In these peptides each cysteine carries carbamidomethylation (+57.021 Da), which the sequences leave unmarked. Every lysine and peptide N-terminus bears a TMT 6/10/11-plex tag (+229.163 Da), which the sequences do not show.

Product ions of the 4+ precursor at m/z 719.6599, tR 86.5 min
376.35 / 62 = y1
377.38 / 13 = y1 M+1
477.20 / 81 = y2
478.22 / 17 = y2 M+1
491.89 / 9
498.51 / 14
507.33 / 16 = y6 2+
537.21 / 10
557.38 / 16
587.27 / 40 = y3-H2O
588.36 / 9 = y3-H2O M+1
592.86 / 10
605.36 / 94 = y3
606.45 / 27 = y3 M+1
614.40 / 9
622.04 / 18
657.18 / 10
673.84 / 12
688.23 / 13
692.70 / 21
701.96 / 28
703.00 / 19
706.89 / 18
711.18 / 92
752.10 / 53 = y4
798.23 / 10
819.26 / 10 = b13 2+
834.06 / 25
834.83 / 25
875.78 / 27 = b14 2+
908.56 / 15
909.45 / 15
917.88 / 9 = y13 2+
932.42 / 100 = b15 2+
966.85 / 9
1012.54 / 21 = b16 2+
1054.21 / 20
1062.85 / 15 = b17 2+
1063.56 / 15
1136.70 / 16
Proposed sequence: VLTLAAENPFLTHLICTFQTK (0.99)
Chemical formula: C127[13C]8H217N29[15N]2O35S | Calculated monoisotopic mass: 2874.6083 Da | Mass error: +0.8 ppm | Backbone bonds with an ion: 9 of 20 | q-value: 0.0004 | Protein: Protein kinase C delta type (PRKCD, Q05655) | Residues: 400-420 | Taxon: Homo sapiens | Observed mass: 2874.610 Da | Order not shown by the fragments: V1-N8, P9-H13

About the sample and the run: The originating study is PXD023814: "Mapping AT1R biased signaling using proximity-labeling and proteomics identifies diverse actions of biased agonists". The sample analysed here came from Homo sapiens. Sample conditions: material: cells (streptavidin-enriched proximity-labeled proteins); genotype: doxycycline-inducible AT1R-APEX overexpression; extract: biotin-streptavidin enrichment; method: TMT multiplexed labeling, Orbitrap. The protease here was trypsin. Fragmentation: CID. Low-resolution MS/MS; allow 0.5 m/z on fragment masses.